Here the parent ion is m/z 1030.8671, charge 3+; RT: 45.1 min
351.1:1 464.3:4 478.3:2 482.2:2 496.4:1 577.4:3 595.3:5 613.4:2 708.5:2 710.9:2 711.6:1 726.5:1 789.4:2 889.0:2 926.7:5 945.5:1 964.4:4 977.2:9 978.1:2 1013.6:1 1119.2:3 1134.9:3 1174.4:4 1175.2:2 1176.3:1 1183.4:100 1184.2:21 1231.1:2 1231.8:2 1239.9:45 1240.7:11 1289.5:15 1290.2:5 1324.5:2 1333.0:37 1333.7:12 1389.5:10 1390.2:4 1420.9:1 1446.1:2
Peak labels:
ion	m/z
y_21++	1183.4
y_22++ or b_12	1239.9
y_24++	1333.0
y_23++	1289.5
y_25++	1389.5
y_17++ or b_19-H2O++	977.2
b_6-H2O	595.3
y_20++	1134.9
y_26++	1446.1
b_6	613.4
b_7	726.5
Plausible peptides:
1. VTIISVIPSIDTGVC[+57.0215]DAQTRRFNEEAAK [90%]
Modifications: carbamidomethylation on C15; Error: -0.7 ppm; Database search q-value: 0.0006; Protein: Thiol peroxidase (tpx, P80864); Species: Bacillus subtilis; Residues the ladder does not order: V1-T2, S9-K28

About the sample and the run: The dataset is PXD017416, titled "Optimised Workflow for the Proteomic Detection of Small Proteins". The sample derives from Bacillus subtilis subsp. subtilis str. 168. Sample conditions: strain: 168 trp+; material: cells (intracellular proteins); extract: Lys-C digest; method: LTQ Orbitrap Elite, CID. MS2 fragmentation method: CID. Low-resolution MS/MS; allow 0.5 m/z on fragment masses.